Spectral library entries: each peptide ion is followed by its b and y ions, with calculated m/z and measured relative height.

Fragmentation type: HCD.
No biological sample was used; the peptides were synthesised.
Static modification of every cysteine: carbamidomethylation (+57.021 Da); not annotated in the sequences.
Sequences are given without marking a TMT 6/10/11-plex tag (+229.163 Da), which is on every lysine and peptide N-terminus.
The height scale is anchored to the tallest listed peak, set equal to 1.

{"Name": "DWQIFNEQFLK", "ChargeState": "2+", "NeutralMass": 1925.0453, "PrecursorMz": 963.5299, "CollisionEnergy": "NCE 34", "productMz": [659.335, 376.276, 345.197, 772.419, 1154.641, 489.360, 531.276, 636.428, 764.487, 919.488, 1007.572, 893.529, 1267.725, 1162.573, 1033.530, 1290.632, 1395.783, 1437.700, 1550.784, 1581.863, 504.290], "RelativeIntensity": [1.00, 0.87, 0.77, 0.63, 0.42, 0.41, 0.36, 0.34, 0.30, 0.28, 0.27, 0.18, 0.18, 0.17, 0.16, 0.10, 0.08, 0.08, 0.05, 0.05, 0.02], "ann": ["b(3)", "y(1)", "b(1)", "b(4)", "y(7)", "y(2)", "b(2)", "y(3)", "y(4)", "b(5)", "y(6)", "y(5)", "y(8)", "b(7)", "b(6)", "b(8)", "y(9)", "b(9)", "b(10)", "y(10)", "y(6)++"]}

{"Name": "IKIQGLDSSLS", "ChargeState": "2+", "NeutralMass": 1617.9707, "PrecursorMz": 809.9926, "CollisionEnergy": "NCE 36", "productMz": [613.897, 700.929, 657.413, 499.842, 556.384, 757.471, 343.254, 219.134, 700.512, 813.596, 941.655, 1226.787, 1276.731, 1111.760, 1313.819, 1400.851], "RelativeIntensity": [1.00, 0.81, 0.51, 0.25, 0.25, 0.18, 0.10, 0.07, 0.06, 0.05, 0.04, 0.04, 0.03, 0.02, 0.02, 0.02], "ann": ["b(7)++", "b(9)++", "b(8)++", "b(5)++", "b(6)++", "b(10)++", "b(1)", "y(2)", "b(2)", "b(3)", "b(4)", "b(7)", "y(10)", "b(6)", "b(8)", "b(9)"]}

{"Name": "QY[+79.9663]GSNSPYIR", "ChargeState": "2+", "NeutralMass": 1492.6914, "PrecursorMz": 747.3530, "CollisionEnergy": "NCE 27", "productMz": [175.119, 548.319, 1319.587, 946.387, 859.355, 358.229, 635.351, 288.203, 1206.503, 1136.477, 601.258, 893.448], "RelativeIntensity": [1.00, 0.55, 0.45, 0.38, 0.25, 0.22, 0.22, 0.17, 0.17, 0.14, 0.09, 0.07], "ann": ["y(1)", "y(4)", "b(9)", "b(6)", "b(5)", "b(1)", "y(5)", "y(2)", "b(8)", "y(9)", "b(2)", "y(8)"]}

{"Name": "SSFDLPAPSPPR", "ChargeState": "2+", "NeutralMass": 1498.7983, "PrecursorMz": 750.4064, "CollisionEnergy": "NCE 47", "productMz": [666.330, 175.119, 369.224, 317.202, 834.483, 779.414, 404.234, 721.399, 272.172, 551.303, 553.309, 876.466, 947.504, 456.257, 624.346, 949.510], "RelativeIntensity": [1.00, 0.28, 0.27, 0.25, 0.25, 0.23, 0.20, 0.12, 0.10, 0.10, 0.10, 0.05, 0.05, 0.03, 0.03, 0.01], "ann": ["b(4)", "y(1)", "y(3)", "b(1)", "y(8)", "b(5)", "b(2)", "y(7)", "y(2)", "b(3)", "y(5)", "b(6)", "b(7)", "y(4)", "y(6)", "y(9)"]}

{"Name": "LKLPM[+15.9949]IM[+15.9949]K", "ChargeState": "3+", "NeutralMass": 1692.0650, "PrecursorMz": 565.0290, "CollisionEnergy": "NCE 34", "productMz": [407.302, 529.346, 350.760, 376.276, 440.745, 343.254, 523.311, 585.888, 636.395, 813.596, 455.828, 675.916, 880.483], "RelativeIntensity": [1.00, 0.32, 0.21, 0.14, 0.14, 0.11, 0.11, 0.11, 0.11, 0.11, 0.07, 0.07, 0.04], "ann": ["b(3)++", "b(5)++", "b(2)++", "y(1)", "y(5)++", "b(1)", "y(2)", "b(6)++", "y(3)", "b(3)", "b(4)++", "y(7)++", "y(5)"]}

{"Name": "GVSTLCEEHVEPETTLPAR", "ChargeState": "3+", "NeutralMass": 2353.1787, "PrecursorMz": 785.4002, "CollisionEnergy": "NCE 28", "productMz": [621.803, 735.858, 884.484, 1013.526, 671.337, 1105.540, 1112.595, 625.330, 976.497, 343.209, 687.424, 658.388, 574.340, 175.119, 689.852, 847.455, 1249.654, 848.906, 941.454, 386.260, 442.745, 456.293, 557.341, 754.373, 787.431, 834.388, 1006.496, 949.954, 1090.541, 1242.599], "RelativeIntensity": [1.00, 0.89, 0.84, 0.54, 0.50, 0.34, 0.28, 0.20, 0.13, 0.12, 0.12, 0.08, 0.07, 0.05, 0.05, 0.05, 0.05, 0.04, 0.04, 0.03, 0.03, 0.03, 0.03, 0.03, 0.03, 0.03, 0.03, 0.01, 0.01, 0.01], "ann": ["b(9)++", "b(11)++", "y(8)", "y(9)", "b(10)++", "b(8)", "y(10)", "y(11)++", "b(7)", "y(3)", "b(5)", "y(6)", "b(4)", "y(1)", "y(12)++", "b(6)", "y(11)", "b(13)++", "y(16)++", "b(2)", "y(8)++", "y(4)", "y(5)", "y(13)++", "y(7)", "y(14)++", "b(16)++", "b(15)++", "b(18)++", "b(9)"]}

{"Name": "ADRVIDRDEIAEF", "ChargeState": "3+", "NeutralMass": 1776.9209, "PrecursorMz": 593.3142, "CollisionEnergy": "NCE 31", "productMz": [585.825, 450.261, 166.086, 286.671, 681.854, 416.234, 806.928, 742.407, 879.421, 650.346, 528.312, 608.293, 706.888, 295.129, 1206.600, 336.206, 366.166, 392.748, 572.335, 994.448, 301.207, 899.515], "RelativeIntensity": [1.00, 0.91, 0.79, 0.48, 0.48, 0.42, 0.36, 0.27, 0.27, 0.21, 0.15, 0.12, 0.12, 0.09, 0.09, 0.06, 0.06, 0.06, 0.06, 0.06, 0.03, 0.03], "ann": ["b(8)++", "b(6)++", "y(1)", "b(3)++", "y(11)++", "b(2)", "b(12)++", "b(11)++", "y(7)", "b(9)++", "b(7)++", "y(5)", "b(10)++", "y(2)", "y(10)", "b(4)++", "y(3)", "b(5)++", "b(3)", "y(8)", "b(1)", "b(6)"]}